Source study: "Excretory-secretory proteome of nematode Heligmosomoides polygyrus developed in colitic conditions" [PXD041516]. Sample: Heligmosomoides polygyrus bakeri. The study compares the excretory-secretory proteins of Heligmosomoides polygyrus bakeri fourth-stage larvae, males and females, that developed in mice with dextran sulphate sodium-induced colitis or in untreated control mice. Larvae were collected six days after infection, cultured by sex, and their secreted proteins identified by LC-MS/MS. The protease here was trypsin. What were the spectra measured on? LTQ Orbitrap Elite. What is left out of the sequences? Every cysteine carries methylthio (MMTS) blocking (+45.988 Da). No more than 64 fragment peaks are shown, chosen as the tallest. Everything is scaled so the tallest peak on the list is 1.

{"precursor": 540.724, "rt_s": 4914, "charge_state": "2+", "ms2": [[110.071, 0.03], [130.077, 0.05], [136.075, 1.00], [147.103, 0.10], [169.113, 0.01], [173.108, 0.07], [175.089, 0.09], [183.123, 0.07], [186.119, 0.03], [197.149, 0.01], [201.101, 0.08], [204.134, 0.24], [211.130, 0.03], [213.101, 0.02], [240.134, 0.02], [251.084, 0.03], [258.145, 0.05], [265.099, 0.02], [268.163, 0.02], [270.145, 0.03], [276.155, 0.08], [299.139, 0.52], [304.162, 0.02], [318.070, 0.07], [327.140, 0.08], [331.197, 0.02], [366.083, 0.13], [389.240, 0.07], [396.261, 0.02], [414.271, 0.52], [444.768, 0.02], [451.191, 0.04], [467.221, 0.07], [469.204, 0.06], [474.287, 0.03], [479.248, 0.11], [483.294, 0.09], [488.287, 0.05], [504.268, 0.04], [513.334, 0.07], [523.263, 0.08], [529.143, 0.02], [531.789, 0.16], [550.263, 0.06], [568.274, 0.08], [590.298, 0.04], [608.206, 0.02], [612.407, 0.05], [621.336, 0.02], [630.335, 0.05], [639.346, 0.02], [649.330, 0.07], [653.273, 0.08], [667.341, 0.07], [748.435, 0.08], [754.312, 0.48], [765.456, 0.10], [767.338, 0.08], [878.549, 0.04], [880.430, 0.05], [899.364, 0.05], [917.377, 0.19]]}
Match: YYTCDIEK
Assignment confidence: 0.99
PTMs: only the fixed ones; Source protein: Venom allergen/ancylostoma secreted protein-like 7 isoform 1 (G4XWX4); Observed mass: 1079.433 Da; Order not fixed by the main ion series: T3-C4, E7-K8
Peak labels: {"276.155": "y2", "389.240": "y3", "504.268": "y4", "754.312": "y6", "917.377": "y7", "258.145": "y2-H2O", "899.364": "y7-H2O", "299.139": "a2", "529.143": "int YTCD", "136.075": "Imm-Y"}